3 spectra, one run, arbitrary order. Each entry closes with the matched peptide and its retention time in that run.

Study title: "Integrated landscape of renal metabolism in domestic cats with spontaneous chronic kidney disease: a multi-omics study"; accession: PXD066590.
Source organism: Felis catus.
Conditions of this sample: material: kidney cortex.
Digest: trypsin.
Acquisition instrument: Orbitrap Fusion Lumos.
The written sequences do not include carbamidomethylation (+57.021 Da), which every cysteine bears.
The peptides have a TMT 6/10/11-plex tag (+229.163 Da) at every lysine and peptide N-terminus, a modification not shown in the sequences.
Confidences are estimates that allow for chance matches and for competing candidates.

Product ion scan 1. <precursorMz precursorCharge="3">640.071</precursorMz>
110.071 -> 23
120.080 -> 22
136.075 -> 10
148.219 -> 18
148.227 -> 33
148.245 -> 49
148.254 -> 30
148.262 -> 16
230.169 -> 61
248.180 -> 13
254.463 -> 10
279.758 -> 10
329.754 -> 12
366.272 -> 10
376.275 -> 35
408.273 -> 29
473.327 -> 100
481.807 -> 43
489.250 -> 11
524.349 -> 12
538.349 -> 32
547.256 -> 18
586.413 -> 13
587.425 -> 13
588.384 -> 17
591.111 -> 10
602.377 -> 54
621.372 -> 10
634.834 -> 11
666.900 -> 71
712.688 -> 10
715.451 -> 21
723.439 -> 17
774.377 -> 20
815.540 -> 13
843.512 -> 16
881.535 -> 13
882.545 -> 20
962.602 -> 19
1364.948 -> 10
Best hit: KVEFIQELPK
Probability: 0.99
Ions assigned:
- y1, 376.28
- y2, 473.33
- y3, 586.41
- y4, 715.45
- y5, 843.51
- b1, 587.43
- b3, 815.54
- b3^2, 408.27
- b4, 962.60
- b4^2, 481.81
- b5^2, 538.35
- b6^2, 602.38
- b7^2, 666.90
- b8^2, 723.44
- F immonium, 120.08
- tag ion, 230.17
RT: 103.6 min

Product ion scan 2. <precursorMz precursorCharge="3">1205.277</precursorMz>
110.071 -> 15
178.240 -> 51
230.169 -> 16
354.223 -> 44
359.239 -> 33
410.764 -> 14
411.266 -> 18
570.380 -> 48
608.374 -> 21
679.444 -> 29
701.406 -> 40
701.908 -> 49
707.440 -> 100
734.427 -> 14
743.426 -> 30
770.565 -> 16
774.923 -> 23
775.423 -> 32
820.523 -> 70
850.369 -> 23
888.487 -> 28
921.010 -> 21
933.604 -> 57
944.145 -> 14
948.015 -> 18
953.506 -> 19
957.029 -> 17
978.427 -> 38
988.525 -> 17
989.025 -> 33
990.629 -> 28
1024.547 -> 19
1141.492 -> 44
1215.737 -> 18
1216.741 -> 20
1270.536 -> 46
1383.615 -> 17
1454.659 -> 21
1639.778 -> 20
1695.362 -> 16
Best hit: VLGAHILGPGAGEM(+15.99)INEAALALEYGASCEDIAR
Probability: 0.99
Ions assigned:
- y3, 359.24
- y7, 850.37
- y9, 978.43
- y10, 1141.49
- y11, 1270.54
- y12, 1383.62
- y13, 1454.66
- b4, 570.38
- b5, 707.44
- b5^2, 354.22
- b6, 820.52
- b6^2, 410.76
- b7, 933.60
- b8, 990.63
- b11, 1215.74
- b11^2, 608.37
- b13^2, 701.41
- b14^2, 774.92
- b16^2, 888.49
- b18^2, 988.53
- a5, 679.44
- H immonium, 110.07
- tag ion, 230.17
- b13^2 M+1, 701.91
- b14^2 M+1, 775.42
- b18^2 M+1, 989.03
- b11 M+1, 1216.74
RT: 147.7 min

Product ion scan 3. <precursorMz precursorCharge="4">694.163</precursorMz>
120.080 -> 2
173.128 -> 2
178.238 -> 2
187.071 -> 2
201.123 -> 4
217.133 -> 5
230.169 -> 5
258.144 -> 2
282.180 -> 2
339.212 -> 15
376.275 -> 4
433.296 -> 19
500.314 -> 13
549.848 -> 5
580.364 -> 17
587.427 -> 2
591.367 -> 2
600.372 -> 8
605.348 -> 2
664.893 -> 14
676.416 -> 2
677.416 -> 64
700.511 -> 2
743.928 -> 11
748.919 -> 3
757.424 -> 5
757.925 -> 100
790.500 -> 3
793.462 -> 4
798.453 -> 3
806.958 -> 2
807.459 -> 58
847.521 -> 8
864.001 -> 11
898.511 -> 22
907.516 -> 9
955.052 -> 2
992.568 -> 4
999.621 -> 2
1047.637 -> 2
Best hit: KLPSDVTEGEVISLGLPFGK
Probability: 0.99
Ions assigned:
- y1, 376.28
- y2, 433.30
- y3, 580.36
- y4, 677.42
- y4^2, 339.21
- y5, 790.50
- y6, 847.52
- y8, 1047.64
- b1, 587.43
- b2, 700.51
- b5, 999.62
- b5^2, 500.31
- b6^2, 549.85
- b7^2, 600.37
- b8^2, 664.89
- b10^2, 757.93
- b11^2, 807.46
- b12^2, 864.00
- b13^2, 907.52
- b15^2, 992.57
- b7-18^2, 591.37
- b10-18^2, 748.92
- b11-18^2, 798.45
- b13-18^2, 898.51
- b14-18^2, 955.05
- int(VT-28), 173.13
- int(EG), 187.07
- int(VT), 201.12
- int(SLG), 258.14
- F immonium, 120.08
- tag ion, 230.17
RT: 145.6 min